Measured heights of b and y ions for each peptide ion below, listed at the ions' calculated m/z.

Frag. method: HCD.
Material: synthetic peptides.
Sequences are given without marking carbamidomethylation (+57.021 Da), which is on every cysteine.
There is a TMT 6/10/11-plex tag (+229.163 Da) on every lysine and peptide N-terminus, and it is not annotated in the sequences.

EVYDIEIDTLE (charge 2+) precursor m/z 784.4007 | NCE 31
148.060 7 y1
261.145 23 y2
359.213 3 b1
362.192 3 y3
458.281 7 b2
477.219 2 y4
621.345 9 b3
736.371 49 b4
849.456 45 b5
978.498 100 b6
1091.582 15 b7
1206.609 13 b8
1307.657 5 b9

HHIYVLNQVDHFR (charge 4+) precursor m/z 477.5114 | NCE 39
175.119 52 y1
184.118 4 b1^2
230.127 10 y3^2
252.648 40 b2^2
287.640 6 y4^2
309.190 68 b3^2
322.187 22 y2
367.229 100 b1
390.721 75 b4^2
440.256 57 b5^2
459.246 80 y3
496.798 7 b6^2
504.288 89 b2
553.819 9 b7^2
574.273 49 y4
617.372 20 b3
673.342 20 y5
702.375 3 y11^2
780.435 8 b4
801.400 10 y6
879.504 6 b5
915.443 13 y7
1028.527 11 y8

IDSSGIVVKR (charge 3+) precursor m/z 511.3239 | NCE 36
175.119 63 y1
266.692 4 y2^2
316.226 5 y3^2
343.254 14 b1
365.760 8 y4^2
422.303 3 y5^2
450.813 6 y6^2
458.281 46 b2
494.329 6 y7^2
532.377 6 y2
537.845 100 y8^2
545.313 8 b3
595.359 48 y9^2
631.445 9 y3
632.345 8 b4
679.426 65 b9^2
730.514 9 y4
802.451 62 b6
843.598 2 y5
900.619 6 y6
901.519 22 b7
987.651 5 y7
1000.588 8 b8
1074.683 5 y8
1189.710 12 y9

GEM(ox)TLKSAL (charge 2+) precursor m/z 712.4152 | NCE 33
287.192 21 b1
416.234 49 b2
563.270 12 b3
567.833 64 b6^2
611.349 50 b7^2
646.868 100 b8^2
760.513 52 y5
777.401 17 b5
861.561 19 y6
1008.596 13 y7

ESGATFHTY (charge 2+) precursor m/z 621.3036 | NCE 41
182.081 11 y1
283.129 5 y2
359.213 17 b1
420.188 2 y3
446.245 7 b2
503.266 23 b3
530.767 3 b8^2
574.303 60 b4
675.351 100 b5
822.419 32 b6

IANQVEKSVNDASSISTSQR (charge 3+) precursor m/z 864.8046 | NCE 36
175.119 7 y1
303.178 1 y2
343.254 11 b1
390.210 1 y3
414.291 4 b2
491.257 1 y4
528.334 3 b3
578.289 3 y5
621.385 7 b7^2
656.393 6 b4
664.901 6 b8^2
714.435 6 b9^2
755.461 3 b5
771.456 4 b10^2
778.405 4 y7
828.970 20 b11^2
854.955 5 y14^2
864.488 100 b12^2
865.437 57 y8
884.504 5 b6
908.004 2 b13^2
919.476 5 y15^2
936.474 20 y9
951.520 6 b14^2
969.010 2 y16^2
1008.062 2 b15^2
1033.040 2 y17^2
1090.061 4 y18^2
1102.102 1 b17^2
1125.580 13 y19^2
1165.544 7 y11
1209.647 6 b19^2
1264.613 3 y12
1351.645 6 y13

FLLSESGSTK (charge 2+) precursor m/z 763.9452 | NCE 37
376.276 37 y1
377.239 100 b1
477.323 19 y2
490.323 90 b2
564.355 13 y3
603.407 51 b3
621.377 26 y4
690.439 24 b4
708.409 46 y5
819.481 26 b5
837.452 20 y6
906.513 14 b6
924.484 54 y7
963.535 7 b7
1037.568 32 y8
1050.567 8 b8
1150.652 23 y9

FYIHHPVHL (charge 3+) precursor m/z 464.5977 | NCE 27
132.102 7 y1
269.161 19 y2
301.674 15 y5^2
368.229 4 y3
370.204 4 y6^2
377.239 2 b1
395.726 7 b4^2
465.282 100 y4
512.782 6 b6^2
540.302 12 b2
562.316 27 b7^2
602.341 7 y5
630.846 13 b8^2
653.386 26 b3
790.445 30 b4
927.504 3 b5

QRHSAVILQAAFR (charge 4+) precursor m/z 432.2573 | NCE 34
120.081 8 imm. F
175.119 18 y1
322.187 9 y2
326.198 1 b3^2
369.714 4 b4^2
393.224 18 y3
405.233 36 b5^2
454.767 100 b6^2
464.262 38 y4
511.309 77 b7^2
567.851 19 b8^2
592.320 19 y5
631.880 4 b9^2
705.404 3 y6
809.458 2 b5
908.526 5 b6

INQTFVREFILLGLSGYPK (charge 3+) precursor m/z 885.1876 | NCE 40
237.168 3 y2^2
343.254 15 b1
376.276 19 y1
457.297 5 b2
473.328 100 y2
544.824 4 b7^2
585.356 7 b3
609.346 7 b8^2
636.392 8 y3
682.880 12 b9^2
686.403 9 b4
693.413 10 y4
739.422 15 b10^2
780.445 20 y5
795.964 19 b11^2
833.472 16 b5
852.506 10 b12^2
881.017 17 b13^2
893.529 4 y6
932.540 12 b6
937.559 9 b14^2
950.551 14 y7
981.075 4 b15^2
1009.585 7 b16^2
1063.635 7 y8
1156.154 5 y18^2
1176.719 7 y9

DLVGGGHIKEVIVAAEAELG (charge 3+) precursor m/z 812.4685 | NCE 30
189.123 32 y2
318.166 3 y3
345.197 8 b1
433.240 19 b7^2
458.281 5 b2
489.782 5 b8^2
557.350 5 b3
668.411 19 b9^2
728.414 5 b6
729.424 5 y12^2
732.932 27 b10^2
782.467 73 b11^2
839.009 100 b12^2
888.543 84 b13^2
924.061 65 b14^2
959.580 57 b15^2
978.557 5 b8
1024.101 54 b16^2
1046.104 5 y19^2
1059.620 35 b17^2
1124.141 51 b18^2

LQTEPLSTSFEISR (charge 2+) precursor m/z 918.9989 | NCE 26
175.119 25 y1
262.151 8 y2
343.254 82 b1
375.235 31 y3
471.313 53 b2
504.278 5 y4
572.361 25 b3
701.403 100 b4
738.378 6 y6
798.456 2 b5
839.426 6 y7
911.540 20 b6
926.458 12 y8
1099.620 6 b8
1136.595 63 y10
1186.652 3 b9
1265.637 12 y11
1366.685 18 y12
1462.763 10 b11
1494.743 16 y13
1662.879 3 b13

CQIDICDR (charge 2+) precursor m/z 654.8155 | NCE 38
175.119 100 y1
290.146 10 y2
390.201 28 b1
450.177 8 y3
518.259 31 b2
563.261 76 y4
631.344 12 b3
678.288 8 y5
746.370 75 b4
791.372 5 y6
859.455 11 b5
919.430 5 y7
1019.485 2 b6
1134.512 9 b7